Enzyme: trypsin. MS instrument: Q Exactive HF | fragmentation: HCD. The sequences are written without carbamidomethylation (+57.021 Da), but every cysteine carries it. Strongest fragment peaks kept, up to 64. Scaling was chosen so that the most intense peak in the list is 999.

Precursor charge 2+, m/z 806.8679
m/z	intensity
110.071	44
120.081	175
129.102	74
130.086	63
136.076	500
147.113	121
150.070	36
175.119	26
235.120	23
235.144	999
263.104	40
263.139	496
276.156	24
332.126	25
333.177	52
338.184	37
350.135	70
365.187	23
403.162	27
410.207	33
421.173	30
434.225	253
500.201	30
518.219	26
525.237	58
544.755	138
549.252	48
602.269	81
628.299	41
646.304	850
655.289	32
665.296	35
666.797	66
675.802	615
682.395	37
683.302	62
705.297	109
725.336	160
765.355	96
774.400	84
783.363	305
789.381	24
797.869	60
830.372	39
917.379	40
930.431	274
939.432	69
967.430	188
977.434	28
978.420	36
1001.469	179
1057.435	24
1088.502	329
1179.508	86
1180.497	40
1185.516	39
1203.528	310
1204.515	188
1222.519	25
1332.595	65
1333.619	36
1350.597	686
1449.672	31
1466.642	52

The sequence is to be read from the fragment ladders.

Taking the precursor at m/z 806.8679 with its charge of 2+, we get a neutral mass of 1611.721 Da.

y ladder as read from the C-terminus, with water plus a proton (19.018) as the base:
y1 147.113: +128.095 = K
y2 276.156: +129.043 = E
y3 333.177: +57.021 = G
y4 434.225: +101.048 = T
y5 549.252: +115.027 = D
y6 646.304: +97.052 = P
y7 783.363: +137.059 = H
y8 930.431: +147.068 = F
y9 1001.469: +71.038 = A
y10 1088.502: +87.033 = S
y11 1203.528: +115.026 = D
y12 1350.597: +147.069 = F
y13 1449.672: +99.075 = V
The last y ion falls 163.06 short of MH+, which corresponds to Y

b series, reading in from the N-terminus, initial value a proton (1.007):
b2 263.139: +262.132 = perhaps V + Y (order unknown)
b3 410.207: +147.068 = F
b4 525.237: +115.030 = D
b6 683.302: +158.065 = perhaps A + S, or G + T (order unknown)
b7 830.372: +147.070 = F
b8 967.430: +137.058 = H
b10 1179.508: +212.078 = perhaps D + P (order unknown)

For the matched peptide, YVFDSAFHPDTGEK, the calculated mass is 1611.721 Da.

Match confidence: 99%
Peak identities:
imm. H 110.071
imm. F 120.081
y1-18 129.102
y1-17 130.086
imm. Y 136.076
y1 147.113
int HP 235.120
a2 235.144
int FD 263.104
b2 263.139
y2 276.156
int FDS-18 332.126
y3 333.177
int FDS 350.135
b3 410.207
int FDSA 421.173
y4 434.225
int PDTGE 500.201
b4 525.237
y10(2+) 544.755
y5 549.252
y11(2+) 602.269
y6-18 628.299
y6 646.304
b6-18 665.296
y12-18(2+) 666.797
y12(2+) 675.802
b6 683.302
y13(2+) 725.336
y7-18 765.355
y7 783.363
prec-18(2+) 797.869
b7 830.372
y8 930.431
a8 939.432
b8 967.430
y9 1001.469
y10 1088.502
b10 1179.508
y11-18 1185.516
y11 1203.528
y12-18 1332.595
y12 1350.597
y13 1449.672